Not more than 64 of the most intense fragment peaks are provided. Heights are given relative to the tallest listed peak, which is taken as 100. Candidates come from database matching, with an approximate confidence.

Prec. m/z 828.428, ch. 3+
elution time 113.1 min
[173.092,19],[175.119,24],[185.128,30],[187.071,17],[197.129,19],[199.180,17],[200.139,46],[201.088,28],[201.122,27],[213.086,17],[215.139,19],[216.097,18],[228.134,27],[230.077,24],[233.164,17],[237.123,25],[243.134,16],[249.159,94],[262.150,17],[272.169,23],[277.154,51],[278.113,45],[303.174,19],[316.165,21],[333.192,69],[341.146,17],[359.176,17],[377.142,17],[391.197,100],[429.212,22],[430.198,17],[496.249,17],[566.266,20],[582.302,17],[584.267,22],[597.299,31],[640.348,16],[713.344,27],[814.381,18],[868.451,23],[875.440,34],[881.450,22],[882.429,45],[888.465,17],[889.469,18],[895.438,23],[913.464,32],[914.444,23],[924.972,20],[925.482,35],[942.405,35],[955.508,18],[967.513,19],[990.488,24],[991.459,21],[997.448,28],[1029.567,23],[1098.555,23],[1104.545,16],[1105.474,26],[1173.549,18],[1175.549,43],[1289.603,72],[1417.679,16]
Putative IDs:
1. IYNLMVSADRPLIN[Deamidated]GIDTYWK | 99%
Modifications: deamidation on N14; Theoretical neutral mass: 2482.2566 Da; Matched intensity: 31%; Bond coverage: 11 of 20; Neutral mass: 2482.262 Da; Residues the ladder does not order: I1-Y2, S7-R10, P11-I13, G15-D17, W20-K21
Annotated peaks: y2 +WK at 333.192, y3 +Y at 496.249, y4 +T at 597.299, y7 +GID at 882.429, y8 +N[Deamidated] at 997.448, y15(2+) at 875.440, y16(2+) +V at 924.972, y17(2+) +M at 990.488, b2 +IY at 277.154, b3 +N at 391.197, b10(2+) at 582.302, y2-NH3 at 316.165, a2 at 249.159

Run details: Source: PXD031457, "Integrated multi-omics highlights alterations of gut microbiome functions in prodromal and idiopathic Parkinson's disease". Conditions of this sample: organism: human gut metagenome; material: feces. Protein digestion was performed with trypsin. Instrument used: Q Exactive HF.